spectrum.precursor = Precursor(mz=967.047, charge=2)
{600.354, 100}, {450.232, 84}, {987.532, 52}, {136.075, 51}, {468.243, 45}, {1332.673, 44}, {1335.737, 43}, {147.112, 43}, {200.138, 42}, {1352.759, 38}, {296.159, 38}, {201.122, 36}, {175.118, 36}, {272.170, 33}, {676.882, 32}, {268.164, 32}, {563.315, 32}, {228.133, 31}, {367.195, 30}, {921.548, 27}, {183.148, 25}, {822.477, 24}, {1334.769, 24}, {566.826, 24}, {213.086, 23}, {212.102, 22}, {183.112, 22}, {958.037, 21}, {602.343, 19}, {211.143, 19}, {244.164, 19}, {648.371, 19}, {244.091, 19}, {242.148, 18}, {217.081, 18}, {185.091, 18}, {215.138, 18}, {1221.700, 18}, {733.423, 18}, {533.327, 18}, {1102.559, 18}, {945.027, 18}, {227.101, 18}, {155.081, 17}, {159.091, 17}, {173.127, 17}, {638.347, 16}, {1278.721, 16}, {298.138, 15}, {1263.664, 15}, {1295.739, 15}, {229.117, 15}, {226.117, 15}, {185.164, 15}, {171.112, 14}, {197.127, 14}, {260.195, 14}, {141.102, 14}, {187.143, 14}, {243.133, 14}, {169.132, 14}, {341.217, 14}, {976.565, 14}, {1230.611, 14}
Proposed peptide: [-17.0265]-QALATIGPISVAIDATRPR
Estimated confidence: very likely, 90%
Mods: cyclisation to pyroglutamate on the N-terminus
Monoisotopic mass: 1932.0793 Da
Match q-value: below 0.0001
Species: Sparus aurata
Observed mass: 1932.079 Da
Peak identities: y1 175.12, y2 272.17, y5 600.35, y12 1295.74, y12(2+) 648.37, y13 1352.76, y13(2+) 676.88, y14(2+) 733.42, b3 296.16, b4 367.20, b5 468.24, b7 638.35, y12-NH3 1278.72, y13-NH3 1335.74, b5-H2O 450.23, b6-H2O 563.32, a2 155.08, a3 268.16, prec-H2O(2+) 958.04, IG internal 171.11, IS-CO internal 173.13, IS-H2O internal 183.11, PI-CO internal 183.15, TI-CO internal 187.14, TI-H2O internal 197.13, IS internal 201.12, PI internal 211.14, TI internal 215.14, ID internal 229.12

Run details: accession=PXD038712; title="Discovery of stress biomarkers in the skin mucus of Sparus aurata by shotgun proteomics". Source organism: Sparus aurata. Conditions of this sample: material: skin mucus; treatment: hypoxia. The sample was digested using trypsin. The instrument was Q Exactive.